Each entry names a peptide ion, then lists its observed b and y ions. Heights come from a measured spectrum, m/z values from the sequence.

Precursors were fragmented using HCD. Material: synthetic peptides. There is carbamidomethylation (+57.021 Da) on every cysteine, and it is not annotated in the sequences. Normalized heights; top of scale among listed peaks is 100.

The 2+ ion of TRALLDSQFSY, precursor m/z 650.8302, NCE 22
182.081[36] y1
269.113[100] y2
329.193[1] b3
335.698[2] b6++
379.214[3] b7++
416.182[28] y3
442.277[13] b4
443.243[19] b8++
516.777[46] b9++
544.240[4] y4
555.361[26] b5
560.293[63] b10++
631.272[5] y5
670.388[25] b6
746.299[4] y6
757.420[12] b7
859.383[4] y7
885.479[99] b8
1032.547[95] b9
1043.504[2] y9
1119.579[28] b10

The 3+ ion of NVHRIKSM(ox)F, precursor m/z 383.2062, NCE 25
166.086[19] y1
214.119[9] b2
254.143[3] b4++
313.122[5] y2
351.178[4] b3
374.732[3] b6++
399.221[11] y6++
400.154[3] y3
418.248[2] b7++
467.750[100] y7++
491.766[9] b8++
507.279[2] b4
517.284[31] y8++
528.249[2] y4
641.333[2] y5
748.458[2] b6

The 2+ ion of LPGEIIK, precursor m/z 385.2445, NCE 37
147.113[100] y1
211.144[12] b2
260.197[83] y2
268.166[8] b3
373.281[51] y3
502.324[41] y4
510.292[7] b5

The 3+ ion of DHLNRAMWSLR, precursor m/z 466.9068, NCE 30
175.119[7] y1
253.093[32] b2
288.203[1] y2
318.664[4] b5++
354.183[5] b6++
366.177[3] b3
375.235[6] y3
419.703[2] b7++
460.250[2] y7++
512.743[1] b8++
517.272[32] y8++
561.314[10] y4
573.814[100] y9++
642.343[1] y10++
692.355[5] y5
763.392[4] y6
838.399[1] b7

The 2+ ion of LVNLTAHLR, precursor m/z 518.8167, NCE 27
175.119[10] y1
213.160[29] b2
288.203[6] y2
299.177[1] y5++
327.203[27] b3
355.719[3] y6++
412.741[44] y7++
425.262[12] y3
440.287[3] b4
462.275[24] y8++
496.299[20] y4
541.334[1] b5
597.347[54] y5
710.431[23] y6
749.430[2] b7
824.474[100] y7
923.542[5] y8

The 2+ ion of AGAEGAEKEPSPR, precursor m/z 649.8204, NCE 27
129.066[4] b2
175.119[4] y1
200.103[11] b3
272.172[5] y2
329.146[17] b4
359.204[4] y3
386.167[8] b5
456.257[100] y4
457.204[10] b6
485.751[43] y9++
550.273[32] y10++
585.299[33] y5
585.791[25] y11++
614.302[25] y12++
713.394[35] y6
842.437[26] y7
843.384[63] b9
913.474[13] y8
970.495[41] y9
1099.538[6] y10

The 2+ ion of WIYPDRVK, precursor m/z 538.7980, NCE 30
147.113[5] y1
300.171[37] b2
307.685[5] y5++
389.216[16] y6++
402.282[7] y3
445.758[2] y7++
463.234[3] b3
517.309[3] y4
614.362[59] y5
777.425[100] y6
890.509[14] y7
930.483[1] b7

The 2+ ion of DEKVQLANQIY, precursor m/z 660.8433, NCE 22
182.081[21] y1
245.077[5] b2
295.165[22] y2
373.172[5] b3
392.714[1] b7++
423.224[5] y3
449.735[8] b8++
472.240[10] b4
513.764[100] b9++
537.267[12] y4
570.306[60] b10++
600.299[21] b5
603.330[1] y10++
608.304[7] y5
713.383[20] b6
721.388[9] y6
784.420[21] b7
849.446[5] y7
898.463[7] b8
948.515[3] y8
1026.521[43] b9
1076.610[3] y9
1139.605[10] b10

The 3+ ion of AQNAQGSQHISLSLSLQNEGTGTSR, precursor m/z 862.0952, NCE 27
200.103[52] b2
262.151[5] y2
314.146[24] b3
363.199[5] y3
385.183[25] b4
420.220[16] y4
475.220[5] y9++
521.268[8] y5
578.289[48] y6
618.310[8] b12++
661.826[21] b13++
707.332[31] y7
761.884[18] b15++
785.354[6] b8
818.426[7] b16++
821.375[100] y8
882.455[7] b17++
949.433[88] y9
1003.998[8] b19++
1036.522[36] y20++
1062.517[42] y10
1100.551[20] y21++
1136.070[26] y22++
1149.549[70] y11
1193.091[75] y23++
1235.613[11] b12
1349.666[17] y13
1549.782[19] y15

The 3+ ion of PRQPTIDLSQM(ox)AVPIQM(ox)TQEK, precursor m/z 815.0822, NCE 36
147.113[13] y1
254.161[12] b2
404.719[13] b7++
461.261[12] b8++
504.777[9] b9++
568.807[11] b10++
642.324[17] b11++
652.297[12] y5
693.404[13] b6
780.356[14] y6
808.431[100] b7
921.515[29] b8
990.492[99] y8
1008.547[27] b9
1136.606[14] b10